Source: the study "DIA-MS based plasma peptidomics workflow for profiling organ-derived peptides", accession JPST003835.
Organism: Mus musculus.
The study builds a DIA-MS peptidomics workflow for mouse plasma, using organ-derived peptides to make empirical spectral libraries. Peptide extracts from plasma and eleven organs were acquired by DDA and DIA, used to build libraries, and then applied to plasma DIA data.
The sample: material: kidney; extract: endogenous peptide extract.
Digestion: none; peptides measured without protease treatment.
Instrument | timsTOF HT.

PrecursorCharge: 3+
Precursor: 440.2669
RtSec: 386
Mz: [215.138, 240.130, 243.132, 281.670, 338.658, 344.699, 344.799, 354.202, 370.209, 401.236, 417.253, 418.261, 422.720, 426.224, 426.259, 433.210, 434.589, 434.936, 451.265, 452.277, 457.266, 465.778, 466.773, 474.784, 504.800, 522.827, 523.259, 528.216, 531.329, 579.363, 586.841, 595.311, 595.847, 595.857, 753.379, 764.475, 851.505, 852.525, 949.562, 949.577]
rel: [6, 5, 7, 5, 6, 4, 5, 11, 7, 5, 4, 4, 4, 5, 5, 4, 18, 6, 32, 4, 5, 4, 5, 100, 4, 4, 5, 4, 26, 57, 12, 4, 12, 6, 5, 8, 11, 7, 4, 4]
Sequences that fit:
  KELPSGKKYLR [99%]
Modified residues: none | Explained intensity: 77% | Bond coverage: 7 of 10 | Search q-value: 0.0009 | Source protein: Peroxiredoxin-6 (Prdx6, O08709) | Protein positions: 209-219
Peaks accounted for:
451.265,y3
579.363,y4
764.475,y6
851.505,y7
426.259,y7 2+
474.784,y8 2+
531.329,y9 2+
595.847,y10 2+
281.670,y4-NH3 2+
417.253,y7-H2O 2+
465.778,y8-H2O 2+
586.841,y10-H2O 2+
240.130,b2-H2O
354.202,b3-NH3
595.311,b6-NH3
434.589,precursor-NH3 3+
215.138,internal EL-CO
243.132,internal EL
370.209,internal PSGK